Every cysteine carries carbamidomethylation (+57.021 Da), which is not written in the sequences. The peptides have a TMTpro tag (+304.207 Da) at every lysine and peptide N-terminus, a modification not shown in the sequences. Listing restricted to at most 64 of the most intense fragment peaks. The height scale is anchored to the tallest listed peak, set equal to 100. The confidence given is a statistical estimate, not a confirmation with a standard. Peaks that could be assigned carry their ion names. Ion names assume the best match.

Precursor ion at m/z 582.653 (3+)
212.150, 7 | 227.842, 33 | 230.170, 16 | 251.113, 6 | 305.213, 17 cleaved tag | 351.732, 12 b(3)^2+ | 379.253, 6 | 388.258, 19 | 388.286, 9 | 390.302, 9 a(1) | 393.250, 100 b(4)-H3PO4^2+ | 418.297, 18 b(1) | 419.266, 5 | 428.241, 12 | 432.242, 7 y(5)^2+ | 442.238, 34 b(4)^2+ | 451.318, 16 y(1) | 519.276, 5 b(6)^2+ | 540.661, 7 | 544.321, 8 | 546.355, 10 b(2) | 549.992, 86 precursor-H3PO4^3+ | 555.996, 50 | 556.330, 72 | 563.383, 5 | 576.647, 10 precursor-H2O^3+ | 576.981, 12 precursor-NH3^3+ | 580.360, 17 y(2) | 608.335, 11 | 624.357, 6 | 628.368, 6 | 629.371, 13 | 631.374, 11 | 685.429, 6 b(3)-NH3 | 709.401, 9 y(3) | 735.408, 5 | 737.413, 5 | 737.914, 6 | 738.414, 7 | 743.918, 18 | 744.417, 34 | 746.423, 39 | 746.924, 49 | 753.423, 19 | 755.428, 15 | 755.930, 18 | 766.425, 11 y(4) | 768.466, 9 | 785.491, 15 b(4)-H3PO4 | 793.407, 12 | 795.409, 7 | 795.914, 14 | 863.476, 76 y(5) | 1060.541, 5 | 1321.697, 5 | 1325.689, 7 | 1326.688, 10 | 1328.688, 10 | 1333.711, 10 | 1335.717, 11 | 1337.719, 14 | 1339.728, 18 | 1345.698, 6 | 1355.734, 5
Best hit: LQRT(ph)PGEEK
Probability: 0.99
Other candidates: none in contention
Modifications: phosphorylation on T4
Chemical formula: C60[13C]14H127N16[15N]4O25P
Explained intensity: 42%
Backbone bonds with an ion: 8 of 8
Protein match: RNA-binding protein FXR1 (FXR1, P51114)
Position in protein: 594-602
Taxon: Homo sapiens
Neutral mass: 1744.937 Da

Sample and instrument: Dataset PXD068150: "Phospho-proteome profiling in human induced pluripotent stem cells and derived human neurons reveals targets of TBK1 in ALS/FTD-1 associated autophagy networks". Derived from Homo sapiens. Experimental condition: method: TMTpro 18-plex, Orbitrap HCD MS2. Proteins were digested with trypsin. The technique used to fragment the peptides was HCD.